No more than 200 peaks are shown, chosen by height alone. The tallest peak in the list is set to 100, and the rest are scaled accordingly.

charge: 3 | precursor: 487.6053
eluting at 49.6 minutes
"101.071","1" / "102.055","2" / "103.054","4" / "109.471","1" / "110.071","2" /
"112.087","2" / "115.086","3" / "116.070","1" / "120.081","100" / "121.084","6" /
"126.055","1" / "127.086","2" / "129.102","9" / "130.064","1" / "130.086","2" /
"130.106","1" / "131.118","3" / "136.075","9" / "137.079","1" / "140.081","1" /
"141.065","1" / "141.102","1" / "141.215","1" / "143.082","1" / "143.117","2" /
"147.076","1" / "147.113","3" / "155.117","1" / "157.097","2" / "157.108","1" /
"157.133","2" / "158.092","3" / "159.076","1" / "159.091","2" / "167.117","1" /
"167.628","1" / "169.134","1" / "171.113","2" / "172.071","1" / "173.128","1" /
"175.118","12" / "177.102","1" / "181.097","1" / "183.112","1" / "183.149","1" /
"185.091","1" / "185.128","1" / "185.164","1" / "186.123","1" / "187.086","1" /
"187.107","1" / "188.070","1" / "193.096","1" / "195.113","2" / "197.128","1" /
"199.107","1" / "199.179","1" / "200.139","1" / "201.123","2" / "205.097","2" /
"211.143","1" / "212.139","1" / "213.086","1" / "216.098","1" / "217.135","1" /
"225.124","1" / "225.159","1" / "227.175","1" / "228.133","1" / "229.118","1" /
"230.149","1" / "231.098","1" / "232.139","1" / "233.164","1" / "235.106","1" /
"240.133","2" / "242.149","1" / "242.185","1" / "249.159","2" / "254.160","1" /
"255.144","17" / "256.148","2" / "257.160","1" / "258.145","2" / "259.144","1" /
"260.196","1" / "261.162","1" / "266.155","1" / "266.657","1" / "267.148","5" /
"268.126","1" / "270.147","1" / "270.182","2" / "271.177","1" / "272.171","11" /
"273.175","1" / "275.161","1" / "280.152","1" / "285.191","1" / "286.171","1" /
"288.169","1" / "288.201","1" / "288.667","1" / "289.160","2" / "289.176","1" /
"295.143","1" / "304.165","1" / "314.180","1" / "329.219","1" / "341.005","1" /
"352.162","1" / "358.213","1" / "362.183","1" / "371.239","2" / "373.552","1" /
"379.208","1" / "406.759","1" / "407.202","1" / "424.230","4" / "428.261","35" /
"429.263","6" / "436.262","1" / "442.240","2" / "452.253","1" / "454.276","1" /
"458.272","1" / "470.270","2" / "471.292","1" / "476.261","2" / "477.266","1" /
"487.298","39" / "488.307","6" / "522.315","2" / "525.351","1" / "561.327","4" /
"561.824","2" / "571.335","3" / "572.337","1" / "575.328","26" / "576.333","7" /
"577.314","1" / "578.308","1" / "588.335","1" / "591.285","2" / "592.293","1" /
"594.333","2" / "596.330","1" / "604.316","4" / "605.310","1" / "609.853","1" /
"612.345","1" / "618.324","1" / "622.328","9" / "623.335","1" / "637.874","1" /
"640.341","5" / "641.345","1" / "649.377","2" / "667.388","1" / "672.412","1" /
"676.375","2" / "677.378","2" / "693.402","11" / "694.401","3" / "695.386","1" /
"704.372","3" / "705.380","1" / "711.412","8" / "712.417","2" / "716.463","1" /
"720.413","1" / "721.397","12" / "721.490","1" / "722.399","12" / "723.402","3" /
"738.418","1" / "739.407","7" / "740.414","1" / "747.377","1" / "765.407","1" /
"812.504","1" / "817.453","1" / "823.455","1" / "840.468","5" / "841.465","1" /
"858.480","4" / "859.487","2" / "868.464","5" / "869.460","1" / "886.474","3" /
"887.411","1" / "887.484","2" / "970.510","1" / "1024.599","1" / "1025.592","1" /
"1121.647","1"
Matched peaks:
102.055 → immonium E
112.087 → immonium R-NH3
120.081 → immonium F
121.084 → immonium F M+1
129.102 → internal GV-CO
130.106 → internal GV-CO M+1
157.097 → internal GV
157.108 → y1-H2O+
158.092 → y1-NH3+
159.076 → a1+
169.134 → internal VP-CO
171.113 → internal PT-CO
173.128 → internal TV-CO
175.118 → y1+
177.102 → internal FG-CO
181.097 → internal PT-H2O
183.112 → internal TV-H2O
186.123 → y3++
197.128 → internal VP
199.107 → internal PT
201.123 → internal TV
205.097 → internal FG
254.160 → y2-H2O+
255.144 → y2-NH3+
256.148 → y2-NH3+ M+1
258.145 → a2+
267.148 → internal FF-CO
268.126 → b2-H2O+
270.147 → b4++
272.171 → y2+
273.175 → y2+ M+1
288.169 → y5++
295.143 → internal FF
304.165 → internal FGV
352.162 → internal FFG
371.239 → y3+
424.230 → b3-H2O+
428.261 → y4+
429.263 → y4+ M+1
442.240 → b3+
454.276 → internal VRPT
575.328 → y5+
576.333 → y5+ M+1
588.335 → y10++
612.345 → a5+
622.328 → b5-H2O+
623.335 → b5-H2O+ M+1
637.874 → y11++
640.341 → b5+
641.345 → b5+ M+1
711.412 → a6+
712.417 → a6+ M+1
721.397 → b6-H2O+
739.407 → b6+
740.414 → b6+ M+1
858.480 → a7+
859.487 → a7+ M+1
868.464 → b7-H2O+
869.460 → b7-H2O+ M+1
886.474 → b7+
887.484 → b7+ M+1
Best hit: (cam)-EVRPTVFFGVPR
Posterior probability: 0.60
Runners-up: E(cam)VRPTVFFGVPR, probability 0.10
Neutral mass: 1459.794 Da

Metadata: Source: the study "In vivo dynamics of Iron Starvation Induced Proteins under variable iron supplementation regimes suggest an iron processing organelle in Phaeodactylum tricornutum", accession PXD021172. Derived from Phaeodactylum tricornutum. Experimental condition: material: cells. Protease used: trypsin. The spectra were recorded on Q Exactive Plus.